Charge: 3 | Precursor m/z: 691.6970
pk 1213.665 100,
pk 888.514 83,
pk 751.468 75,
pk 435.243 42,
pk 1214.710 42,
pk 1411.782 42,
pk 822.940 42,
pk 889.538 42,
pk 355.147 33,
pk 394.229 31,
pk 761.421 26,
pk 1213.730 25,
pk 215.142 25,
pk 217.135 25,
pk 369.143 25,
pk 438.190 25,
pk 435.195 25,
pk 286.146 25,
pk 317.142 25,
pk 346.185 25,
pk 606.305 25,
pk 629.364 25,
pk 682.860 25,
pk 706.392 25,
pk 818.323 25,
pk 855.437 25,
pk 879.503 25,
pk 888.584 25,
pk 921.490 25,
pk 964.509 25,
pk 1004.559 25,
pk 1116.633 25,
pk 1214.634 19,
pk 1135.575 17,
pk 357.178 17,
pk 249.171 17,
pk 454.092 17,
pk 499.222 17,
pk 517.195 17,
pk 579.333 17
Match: GQMITMPTPLDHINLHVR
How sure: 0.90
Mods: none
Chemical formula: C90H149N27O25S2
Monoisotopic mass: 2072.0659 Da
Precursor mass error: +1.6 ppm
Share of listed intensity explained: 29%
Cleavages seen: 5 of 17
Residues whose order the peaks leave open: G1-M6, P7-T8, L10-D11, I13-R18
Peaks accounted for:
pk 1213.665 100 y10,
pk 888.514 83 y7,
pk 751.468 75 y6,
pk 435.243 42 n/a,
pk 1214.710 42 n/a,
pk 1411.782 42 y12,
pk 822.940 42 n/a,
pk 889.538 42 n/a,
pk 355.147 33 n/a,
pk 394.229 31 n/a,
pk 761.421 26 n/a,
pk 1213.730 25 n/a,
pk 215.142 25 n/a,
pk 217.135 25 n/a,
pk 369.143 25 n/a,
pk 438.190 25 n/a,
pk 435.195 25 n/a,
pk 286.146 25 n/a,
pk 317.142 25 n/a,
pk 346.185 25 n/a,
pk 606.305 25 n/a,
pk 629.364 25 n/a,
pk 682.860 25 n/a,
pk 706.392 25 y12^2,
pk 818.323 25 n/a,
pk 855.437 25 n/a,
pk 879.503 25 n/a,
pk 888.584 25 n/a,
pk 921.490 25 n/a,
pk 964.509 25 n/a,
pk 1004.559 25 n/a,
pk 1116.633 25 y9,
pk 1214.634 19 n/a,
pk 1135.575 17 n/a,
pk 357.178 17 n/a,
pk 249.171 17 n/a,
pk 454.092 17 n/a,
pk 499.222 17 n/a,
pk 517.195 17 n/a,
pk 579.333 17 n/a

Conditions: organism=Oncorhynchus mykiss. The sample: material: posterior intestinal mucosa; treatment: Yersinia ruckeri biotype 2 (A7959-11) bath exposure; time: 3 days post exposure; extract: FASP tryptic digest. The proteins underwent trypsin digestion. The instrument used was TripleTOF 5600.